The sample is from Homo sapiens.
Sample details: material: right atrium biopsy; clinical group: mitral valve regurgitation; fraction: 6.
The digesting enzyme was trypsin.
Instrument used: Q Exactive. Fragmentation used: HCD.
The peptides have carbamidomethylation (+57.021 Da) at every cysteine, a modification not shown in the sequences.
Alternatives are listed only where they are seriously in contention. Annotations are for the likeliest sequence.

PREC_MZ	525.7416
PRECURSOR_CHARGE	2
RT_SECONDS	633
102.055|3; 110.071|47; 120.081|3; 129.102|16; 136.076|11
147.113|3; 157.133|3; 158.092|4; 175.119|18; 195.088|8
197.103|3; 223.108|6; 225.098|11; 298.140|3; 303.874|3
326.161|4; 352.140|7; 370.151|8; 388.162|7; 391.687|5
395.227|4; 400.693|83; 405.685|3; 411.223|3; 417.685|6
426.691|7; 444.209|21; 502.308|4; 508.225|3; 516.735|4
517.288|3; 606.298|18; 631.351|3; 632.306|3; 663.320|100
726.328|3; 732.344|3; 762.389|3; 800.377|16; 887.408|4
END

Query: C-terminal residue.
R (arginine).

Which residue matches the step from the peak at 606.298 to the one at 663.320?
Gap 57.022: glycine (G), residue mass 57.021.

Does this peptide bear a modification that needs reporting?
No reportable modification.

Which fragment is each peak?
y1 +R at 175.119, y5 at 606.298, y6 +G at 663.320, y7 +H at 800.377, y7^2 at 400.693, y8 +S at 887.408, y8^2 at 444.209, b3 +YSH at 388.162, y1-NH3 at 158.092, y7-H2O^2 at 391.687, b3-H2O at 370.151, a2 at 223.108, p-H2O^2 at 516.735, internal HG at 195.088, internal SH-CO at 197.103, internal SH at 225.098, imm(H) at 110.071, imm(Y) at 136.076

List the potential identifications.
YSHGGTSWR
Conf.: near certain
Next best: n/a

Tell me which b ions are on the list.
b3.

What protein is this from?
F-box only protein 40 (FBXO40, Q9UH90), residues 626 to 634.

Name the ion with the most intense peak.
m/z 663.320, ion y6, the last 6 residues (GGTSWR), charge 1+.